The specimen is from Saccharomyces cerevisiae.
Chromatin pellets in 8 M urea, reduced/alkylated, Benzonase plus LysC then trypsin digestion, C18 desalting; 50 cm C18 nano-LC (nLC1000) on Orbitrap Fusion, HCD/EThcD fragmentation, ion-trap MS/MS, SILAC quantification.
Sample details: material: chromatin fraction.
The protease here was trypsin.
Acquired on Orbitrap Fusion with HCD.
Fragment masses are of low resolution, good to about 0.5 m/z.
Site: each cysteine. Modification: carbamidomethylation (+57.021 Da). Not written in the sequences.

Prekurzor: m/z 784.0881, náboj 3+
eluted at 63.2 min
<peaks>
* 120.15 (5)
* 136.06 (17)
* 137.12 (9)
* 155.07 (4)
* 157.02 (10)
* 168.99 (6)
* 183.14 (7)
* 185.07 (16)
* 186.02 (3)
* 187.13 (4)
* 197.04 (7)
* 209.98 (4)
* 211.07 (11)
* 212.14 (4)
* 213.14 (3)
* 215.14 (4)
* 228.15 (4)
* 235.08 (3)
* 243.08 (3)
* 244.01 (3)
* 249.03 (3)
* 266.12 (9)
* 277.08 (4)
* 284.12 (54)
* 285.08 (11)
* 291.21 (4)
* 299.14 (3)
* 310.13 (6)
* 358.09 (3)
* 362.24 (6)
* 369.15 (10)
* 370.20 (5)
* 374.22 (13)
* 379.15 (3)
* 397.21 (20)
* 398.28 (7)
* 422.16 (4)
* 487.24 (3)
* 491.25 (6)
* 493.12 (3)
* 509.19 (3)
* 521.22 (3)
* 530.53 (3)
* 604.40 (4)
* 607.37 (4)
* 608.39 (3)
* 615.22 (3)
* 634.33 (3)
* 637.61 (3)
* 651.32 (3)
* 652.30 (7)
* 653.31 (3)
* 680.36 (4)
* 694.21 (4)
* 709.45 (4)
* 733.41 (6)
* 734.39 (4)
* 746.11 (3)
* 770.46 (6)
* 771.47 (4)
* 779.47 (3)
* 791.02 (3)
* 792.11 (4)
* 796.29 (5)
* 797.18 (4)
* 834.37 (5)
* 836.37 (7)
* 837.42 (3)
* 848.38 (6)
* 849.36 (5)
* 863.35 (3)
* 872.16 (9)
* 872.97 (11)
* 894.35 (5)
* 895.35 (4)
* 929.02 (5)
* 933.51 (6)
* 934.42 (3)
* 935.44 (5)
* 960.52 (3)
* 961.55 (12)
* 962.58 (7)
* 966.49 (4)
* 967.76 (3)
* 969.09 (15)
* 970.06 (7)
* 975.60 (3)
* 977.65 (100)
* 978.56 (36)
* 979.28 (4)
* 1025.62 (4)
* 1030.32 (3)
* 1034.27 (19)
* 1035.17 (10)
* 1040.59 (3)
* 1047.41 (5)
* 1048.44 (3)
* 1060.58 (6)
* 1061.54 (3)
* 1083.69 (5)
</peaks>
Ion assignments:
mz,ion
155.07,y1+
291.21,y2+
362.24,y3+
491.25,y4+
604.40,y5+
733.41,y6+
848.38,y7+
961.55,y8+
1060.58,y9+
872.16,y14++
977.65,y16++
1034.27,y17++
185.07,b2+
284.12,b3+
397.21,b4+
607.37,b6+
770.46,b7+
933.51,b8+
266.12,b3-H2O+
157.02,a2+
369.15,a4+
136.06,Imm-Y
398.28,b4+ 13C
771.47,b7+ 13C
934.42,b8+ 13C
962.58,y8+ 13C
1061.54,y9+ 13C
Rank 1: SPVLPLYYNQDVLDELEAK[+8.0142]K[+8.0142] [99%]
Monoisotopic mass: 2349.2439 Da
Precursor error: -0.6 ppm
Backbone bonds with an ion: 15 of 19
Protein: Proteasome-interacting protein CIC1 (CIC1, P38779)
Position in protein: 286-305
Precursor neutral mass: 2349.242 Da
Residues whose order the peaks leave open: S1-P2, P5-L6, N9-D11